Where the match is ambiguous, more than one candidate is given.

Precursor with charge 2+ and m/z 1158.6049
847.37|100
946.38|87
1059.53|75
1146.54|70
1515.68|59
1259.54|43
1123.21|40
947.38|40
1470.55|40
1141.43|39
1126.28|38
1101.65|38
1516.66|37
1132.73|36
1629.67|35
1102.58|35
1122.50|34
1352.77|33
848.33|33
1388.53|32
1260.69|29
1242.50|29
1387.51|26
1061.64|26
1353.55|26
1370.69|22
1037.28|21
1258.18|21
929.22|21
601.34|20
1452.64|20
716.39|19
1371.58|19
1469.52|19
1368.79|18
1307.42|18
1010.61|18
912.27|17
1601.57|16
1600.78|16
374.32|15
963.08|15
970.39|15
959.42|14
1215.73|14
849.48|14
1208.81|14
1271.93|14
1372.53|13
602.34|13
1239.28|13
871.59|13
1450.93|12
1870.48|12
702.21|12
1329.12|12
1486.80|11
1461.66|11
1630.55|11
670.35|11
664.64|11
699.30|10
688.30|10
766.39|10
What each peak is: y3 +INK at 374.32 | y5 +NL at 601.34 | y6 +D at 716.39 | y7 +M at 847.37 | y8 +V at 946.38 | y9 +L at 1059.53 | y10 +S at 1146.54 | y11 +L at 1259.54 | y12 +Q at 1387.51 | y13 +Q at 1515.68 | b6 at 688.30 | b8 +LQ at 929.22 | b12 at 1370.69 | b14 +VM at 1600.78 | y6-NH3 at 699.30 | y11-NH3 at 1242.50 | y15-H2O++ at 871.59 | b8-NH3 at 912.27 | b13-NH3 at 1452.64 | y7 iso1 at 848.33 | y8 iso1 at 947.38 | y11 iso1 at 1260.69 | b12 iso1 at 1371.58 | y13 iso1 at 1516.66
Sequences that fit:
- VSNQQMLQQLSLVMDNLINK (99%)
Mods: none
Formula: C98H170N28O32S2
Monoisotopic mass: 2315.1977 Da
Precursor error: -1.1 ppm
Cleavages seen: 11 of 19
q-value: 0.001
Source protein: General transcription and DNA repair factor IIH subunit TFB1 (TFB1, P32776)
Residues: 464-483
Precursor neutral mass: 2315.195 Da
Order taken from the database: V1-M6, N16-L17, I18-K20

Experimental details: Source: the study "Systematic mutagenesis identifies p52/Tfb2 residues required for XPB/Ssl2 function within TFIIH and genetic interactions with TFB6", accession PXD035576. The biological source of the sample is Saccharomyces cerevisiae. Experimental condition: material: Rad3-protein A immunoprecipitate (TFIIH) from whole-cell extract; medium: CSM minus leucine; extract: IgG pull-down, TEV elution, trypsin digest. Proteins were proteolysed with trypsin. Instrument used: Orbitrap Eclipse. Expect fragment mass errors of up to 0.5 m/z.